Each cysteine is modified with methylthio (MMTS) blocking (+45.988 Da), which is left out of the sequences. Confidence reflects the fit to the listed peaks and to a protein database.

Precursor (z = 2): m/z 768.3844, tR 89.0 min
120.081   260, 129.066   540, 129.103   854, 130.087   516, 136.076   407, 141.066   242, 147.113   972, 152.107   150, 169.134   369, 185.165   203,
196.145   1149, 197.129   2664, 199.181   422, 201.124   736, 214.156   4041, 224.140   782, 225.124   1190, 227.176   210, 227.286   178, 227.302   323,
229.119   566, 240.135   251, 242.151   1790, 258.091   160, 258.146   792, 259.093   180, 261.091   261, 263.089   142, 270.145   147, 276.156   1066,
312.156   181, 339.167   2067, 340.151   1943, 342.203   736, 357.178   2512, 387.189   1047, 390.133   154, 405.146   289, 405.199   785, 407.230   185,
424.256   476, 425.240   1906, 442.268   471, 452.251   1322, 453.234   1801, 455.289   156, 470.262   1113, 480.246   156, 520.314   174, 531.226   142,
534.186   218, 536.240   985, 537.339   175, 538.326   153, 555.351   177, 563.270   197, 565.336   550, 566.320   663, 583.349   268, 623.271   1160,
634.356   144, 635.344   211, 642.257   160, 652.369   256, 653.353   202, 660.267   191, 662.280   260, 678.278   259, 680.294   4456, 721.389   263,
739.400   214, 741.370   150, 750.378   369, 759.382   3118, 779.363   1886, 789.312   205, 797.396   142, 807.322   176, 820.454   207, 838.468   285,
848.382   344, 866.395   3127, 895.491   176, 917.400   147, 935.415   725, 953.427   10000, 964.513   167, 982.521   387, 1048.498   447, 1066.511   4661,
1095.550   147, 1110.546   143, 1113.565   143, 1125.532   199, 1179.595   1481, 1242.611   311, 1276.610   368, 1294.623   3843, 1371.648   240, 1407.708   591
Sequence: QLDLLSSVGSMEEK
Estimated confidence: high, 99%
Modifications: none | Monoisotopic mass: 1534.7549 Da | Intensity explained: 83% | Bonds covered: 13 of 13 | Stretches of unproven order: none
Peak annotations: 129.103 = y(1)-H2O; 130.087 = y(1)-NH3; 147.113 = y(1); 199.181 = internal LL-CO; 201.124 = internal LS; 214.156 = a(2); 224.140 = b(2)-H2O; 225.124 = b(2)-NH3; 227.176 = internal LL; 229.119 = internal LD; 242.151 = b(2); 258.146 = y(2)-H2O; 259.093 = internal EE; 261.091 = internal ME; 276.156 = y(2); 339.167 = b(3)-H2O; 340.151 = b(3)-NH3; 342.203 = internal LDL; 357.178 = b(3); 387.189 = y(3)-H2O; 390.133 = internal MEE; 405.146 = internal GSME; 405.199 = y(3); 442.268 = a(4); 452.251 = b(4)-H2O; 453.234 = b(4)-NH3; 455.289 = internal LDLL; 470.262 = b(4); 536.240 = y(4); 555.351 = a(5); 565.336 = b(5)-H2O; 566.320 = b(5)-NH3; 583.349 = b(5); 623.271 = y(5); 652.369 = b(6)-H2O; 653.353 = b(6)-NH3; 662.280 = y(6)-H2O; 680.294 = y(6); 739.400 = b(7)-H2O; 759.382 = parent-H2O 2+; 779.363 = y(7); 838.468 = b(8)-H2O; 848.382 = y(8)-H2O; 866.395 = y(8); 895.491 = b(9)-H2O; 935.415 = y(9)-H2O; 953.427 = y(9); 982.521 = b(10)-H2O; 1048.498 = y(10)-H2O; 1066.511 = y(10); 1113.565 = b(11)-H2O; 1179.595 = y(11); 1242.611 = b(12)-H2O; 1276.610 = y(12)-H2O; 1294.623 = y(12); 1371.648 = b(13)-H2O; 1407.708 = y(13)

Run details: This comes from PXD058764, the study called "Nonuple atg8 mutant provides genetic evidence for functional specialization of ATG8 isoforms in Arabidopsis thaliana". The sample was prepared from Arabidopsis thaliana. Recorded for this sample: strain: Col-0; material: seedlings, 7-day-old; extract: streptavidin pull-down of biotinylated proteins, on-bead trypsin digest. Digestion: trypsin. The fragmentation method was HCD, and the measurements were made on Orbitrap Exploris 480.